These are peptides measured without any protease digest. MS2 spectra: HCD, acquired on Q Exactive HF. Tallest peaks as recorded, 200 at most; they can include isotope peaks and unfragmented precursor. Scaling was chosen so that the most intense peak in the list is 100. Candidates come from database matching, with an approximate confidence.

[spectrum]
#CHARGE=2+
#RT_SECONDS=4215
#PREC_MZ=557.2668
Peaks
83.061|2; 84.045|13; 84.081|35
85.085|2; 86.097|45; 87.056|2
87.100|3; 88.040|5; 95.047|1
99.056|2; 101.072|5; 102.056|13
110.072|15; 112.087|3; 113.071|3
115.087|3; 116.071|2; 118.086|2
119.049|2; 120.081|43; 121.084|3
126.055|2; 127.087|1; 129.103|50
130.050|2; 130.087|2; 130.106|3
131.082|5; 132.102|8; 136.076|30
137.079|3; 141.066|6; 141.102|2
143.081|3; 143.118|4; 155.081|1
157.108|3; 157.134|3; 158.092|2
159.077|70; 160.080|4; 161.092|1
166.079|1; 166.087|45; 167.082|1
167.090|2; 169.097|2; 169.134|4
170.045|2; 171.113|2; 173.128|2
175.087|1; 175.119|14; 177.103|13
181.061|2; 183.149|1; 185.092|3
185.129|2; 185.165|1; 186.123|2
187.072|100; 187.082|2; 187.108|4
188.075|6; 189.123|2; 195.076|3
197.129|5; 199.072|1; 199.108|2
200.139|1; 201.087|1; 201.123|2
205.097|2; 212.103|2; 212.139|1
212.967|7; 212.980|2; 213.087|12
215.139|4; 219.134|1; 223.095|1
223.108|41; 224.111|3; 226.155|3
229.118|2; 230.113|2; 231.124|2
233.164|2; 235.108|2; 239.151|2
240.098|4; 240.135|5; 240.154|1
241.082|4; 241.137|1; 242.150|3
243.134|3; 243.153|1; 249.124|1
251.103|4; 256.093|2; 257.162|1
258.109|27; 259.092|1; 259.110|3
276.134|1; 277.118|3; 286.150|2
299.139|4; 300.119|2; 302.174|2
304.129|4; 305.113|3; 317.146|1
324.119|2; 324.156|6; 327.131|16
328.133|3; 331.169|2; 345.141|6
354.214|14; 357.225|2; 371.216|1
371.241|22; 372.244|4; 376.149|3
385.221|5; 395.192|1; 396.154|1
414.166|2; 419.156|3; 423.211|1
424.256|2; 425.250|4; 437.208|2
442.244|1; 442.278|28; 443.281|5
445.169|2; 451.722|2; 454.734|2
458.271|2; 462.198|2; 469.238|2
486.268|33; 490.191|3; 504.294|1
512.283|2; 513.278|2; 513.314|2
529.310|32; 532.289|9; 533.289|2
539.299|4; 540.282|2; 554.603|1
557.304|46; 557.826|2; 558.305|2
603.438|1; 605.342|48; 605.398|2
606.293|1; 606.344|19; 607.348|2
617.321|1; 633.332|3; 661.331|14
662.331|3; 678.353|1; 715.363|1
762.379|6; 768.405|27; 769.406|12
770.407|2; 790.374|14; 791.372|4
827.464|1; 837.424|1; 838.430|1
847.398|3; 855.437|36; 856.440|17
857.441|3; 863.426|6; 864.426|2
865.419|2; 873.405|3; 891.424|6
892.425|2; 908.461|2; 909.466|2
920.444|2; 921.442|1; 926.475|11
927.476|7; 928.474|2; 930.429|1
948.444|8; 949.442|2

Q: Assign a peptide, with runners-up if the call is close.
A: {"REVFEETGF": "high"}

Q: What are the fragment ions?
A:
| m/z | ion |
|---|---|
| 166.087 | y1 |
| 120.081 | imm(F) |
| 223.108 | y2 |
| 661.331 | b5 |
| 790.374 | b6 |
| 84.045 | imm(E-H2O) |
| 102.056 | imm(E) |
| 532.289 | b4 |
| 948.444 | b8 |
| 891.424 | b7 |
| 863.426 | a7 |
| 762.379 | a6 |
| 324.156 | y3 |
| 385.221 | b3 |
| 791.372 | b6 isotope |
| 873.405 | b7-H2O |
| 662.331 | b5 isotope |
| 121.084 | imm(F) isotope |
| 633.332 | a5 |
| 112.087 | imm(R-NH3) |
| 224.111 | y2 isotope |
| 286.150 | b2 |
| 949.442 | b8 isotope |
| 437.208 | b7-H2O^2 |
| 167.090 | y1 isotope |
| 864.426 | a7 isotope |
| 533.289 | b4 isotope |
| 892.425 | b7 isotope |
| 205.097 | y2-H2O |
| 331.169 | b5^2 |
| 357.225 | a3 |
| 920.444 | a8 |
| 504.294 | a4 |
| 921.442 | a8 isotope |
| 930.429 | b8-H2O |

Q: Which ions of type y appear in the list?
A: y1, y2 and y3.

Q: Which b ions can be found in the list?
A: b2, b3, b4, b5, b6, b7 and b8.

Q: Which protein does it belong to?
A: m7GpppN-mRNA hydrolase (DCP2, Q8IU60), residues 143 to 151.

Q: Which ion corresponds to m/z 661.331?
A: m/z 661.331 is b5: the first 5 residues (REVFE), charge 1+.